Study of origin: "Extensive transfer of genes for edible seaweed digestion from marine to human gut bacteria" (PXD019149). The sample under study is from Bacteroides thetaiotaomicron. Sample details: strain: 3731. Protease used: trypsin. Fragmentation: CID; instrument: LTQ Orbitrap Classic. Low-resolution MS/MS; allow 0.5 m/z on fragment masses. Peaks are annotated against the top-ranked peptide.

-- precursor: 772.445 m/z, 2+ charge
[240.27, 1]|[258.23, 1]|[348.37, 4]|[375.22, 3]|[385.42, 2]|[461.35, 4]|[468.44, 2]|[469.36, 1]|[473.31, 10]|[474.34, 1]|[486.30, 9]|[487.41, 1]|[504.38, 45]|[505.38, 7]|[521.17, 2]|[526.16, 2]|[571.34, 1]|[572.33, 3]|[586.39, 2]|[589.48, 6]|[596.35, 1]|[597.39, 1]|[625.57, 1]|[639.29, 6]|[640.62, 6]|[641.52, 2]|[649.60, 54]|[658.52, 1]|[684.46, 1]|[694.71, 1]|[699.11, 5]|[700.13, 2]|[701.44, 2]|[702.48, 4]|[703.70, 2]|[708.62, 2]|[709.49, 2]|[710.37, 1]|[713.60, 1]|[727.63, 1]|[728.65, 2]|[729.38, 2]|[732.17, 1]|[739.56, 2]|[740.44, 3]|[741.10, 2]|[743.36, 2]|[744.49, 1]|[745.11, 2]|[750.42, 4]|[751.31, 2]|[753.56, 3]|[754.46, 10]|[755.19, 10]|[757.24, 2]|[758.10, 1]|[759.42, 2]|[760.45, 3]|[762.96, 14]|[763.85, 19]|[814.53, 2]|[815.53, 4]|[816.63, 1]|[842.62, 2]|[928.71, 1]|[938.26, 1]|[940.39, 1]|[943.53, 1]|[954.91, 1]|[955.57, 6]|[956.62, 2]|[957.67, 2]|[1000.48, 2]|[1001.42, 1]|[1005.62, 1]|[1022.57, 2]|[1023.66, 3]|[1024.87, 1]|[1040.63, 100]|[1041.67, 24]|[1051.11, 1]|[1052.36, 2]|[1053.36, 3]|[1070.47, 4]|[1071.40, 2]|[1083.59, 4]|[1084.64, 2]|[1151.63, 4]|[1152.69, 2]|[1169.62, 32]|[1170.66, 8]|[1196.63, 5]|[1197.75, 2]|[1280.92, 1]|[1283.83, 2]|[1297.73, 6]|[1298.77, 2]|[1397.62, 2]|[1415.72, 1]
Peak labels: y3 at 348.37, b3 at 375.22, y4 at 461.35, b4-H2O at 486.30, b4 at 504.38, b4+i at 505.38, y5-NH3 at 572.33, y5 at 589.48, y11²⁺ at 649.60, y12²⁺ at 699.11, y6 at 702.48, b6 at 729.38, p-H2O²⁺ at 762.96, y7 at 815.53, y7+i at 816.63, b7 at 842.62, b8 at 955.57, b8+i at 956.62, y9-NH3 at 1023.66, y9 at 1040.63, y9+i at 1041.67, b9 at 1083.59, b9+i at 1084.64, y10-H2O at 1151.63, y10-H2O+i at 1152.69, y10 at 1169.62, y10+i at 1170.66, b10 at 1196.63, b10+i at 1197.75, y11 at 1297.73, y11+i at 1298.77
Best candidate: FVKEPQLLQLSNK
Match probability: 99%
Not ruled out: nothing close
Modifications: none; Elemental formula: C71H118N18O20; Calculated mass: 1542.8770 Da; Cleavages seen: 9 of 12; Neutral mass: 1542.875 Da; Residues whose order the peaks leave open: P5-Q6, S11-K13